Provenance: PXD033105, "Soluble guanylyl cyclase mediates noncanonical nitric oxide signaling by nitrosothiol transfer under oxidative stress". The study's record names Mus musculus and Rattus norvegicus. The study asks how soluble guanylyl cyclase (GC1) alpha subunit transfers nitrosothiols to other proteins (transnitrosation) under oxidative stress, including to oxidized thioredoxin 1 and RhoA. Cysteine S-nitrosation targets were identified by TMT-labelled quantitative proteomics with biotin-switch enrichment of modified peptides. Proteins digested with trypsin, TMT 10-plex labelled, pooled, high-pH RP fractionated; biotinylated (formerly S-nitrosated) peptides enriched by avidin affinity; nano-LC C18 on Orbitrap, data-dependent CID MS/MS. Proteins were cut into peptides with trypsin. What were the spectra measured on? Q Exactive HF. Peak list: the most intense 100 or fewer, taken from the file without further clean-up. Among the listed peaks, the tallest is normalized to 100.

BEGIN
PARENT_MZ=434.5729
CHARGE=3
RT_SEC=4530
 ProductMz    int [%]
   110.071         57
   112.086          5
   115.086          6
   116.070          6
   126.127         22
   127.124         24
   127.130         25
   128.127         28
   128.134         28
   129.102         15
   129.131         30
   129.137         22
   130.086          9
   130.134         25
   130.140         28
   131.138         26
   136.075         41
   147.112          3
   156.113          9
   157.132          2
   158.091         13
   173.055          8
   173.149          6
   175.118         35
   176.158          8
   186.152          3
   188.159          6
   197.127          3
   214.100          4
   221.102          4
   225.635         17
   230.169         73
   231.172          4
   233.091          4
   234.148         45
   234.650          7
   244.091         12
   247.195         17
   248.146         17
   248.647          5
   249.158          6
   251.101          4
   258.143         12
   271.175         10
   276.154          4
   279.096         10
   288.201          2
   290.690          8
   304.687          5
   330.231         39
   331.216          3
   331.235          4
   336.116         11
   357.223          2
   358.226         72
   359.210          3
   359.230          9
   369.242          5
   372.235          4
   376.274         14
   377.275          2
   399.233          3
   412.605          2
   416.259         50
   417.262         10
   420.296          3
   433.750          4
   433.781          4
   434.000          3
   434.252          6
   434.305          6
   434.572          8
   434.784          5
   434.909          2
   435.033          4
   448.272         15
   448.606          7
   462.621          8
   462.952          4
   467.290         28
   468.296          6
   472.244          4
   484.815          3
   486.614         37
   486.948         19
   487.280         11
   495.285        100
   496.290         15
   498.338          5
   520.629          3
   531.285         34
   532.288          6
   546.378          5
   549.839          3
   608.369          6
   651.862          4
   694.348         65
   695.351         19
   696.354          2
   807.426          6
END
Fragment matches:
175.118: y1
288.201: y2
416.259: y4
531.285: y5
694.348: y6
807.426: y7
358.226: b1
495.285: b2
248.146: b2(2+)
608.369: b3
304.687: b3(2+)
472.244: b6(2+)
158.091: y1-NH3
271.175: y2-NH3
399.233: y4-NH3
330.231: a1
467.290: a2
434.572: precursor(3+)
173.055: internal-DG
244.091: internal-DGA
251.101: internal-YD-CO
279.096: internal-YD
336.116: internal-YDG
110.071: immonium H
112.086: immonium R-NH3
136.075: immonium Y
230.169: cleaved tag
126.127: reporter
127.124: reporter
127.130: reporter
128.127: reporter
128.134: reporter
129.131: reporter
129.137: reporter
130.134: reporter
130.140: reporter
131.138: reporter
231.172: cleaved tag M+1
248.647: b2(2+) M+1
331.235: a1 M+1
359.230: b1 M+1
417.262: y4 M+1
434.909: precursor(3+) M+1
468.296: a2 M+1
496.290: b2 M+1
532.288: y5 M+1
695.351: y6 M+1
696.354: y6 M+2
Rank 1: [TMT6plex]-QHIYDGALR
Match confidence: 99%
Molecular formula: C55[13C]4H93N16[15N]O16; Monoisotopic mass: 1300.7091 Da; Mass error: -9.4 ppm; Protein: Mannosyl-oligosaccharide glucosidase (Mogs, O88941); Position in protein: 158-166; Organism: Rattus norvegicus; Order not shown by the fragments: none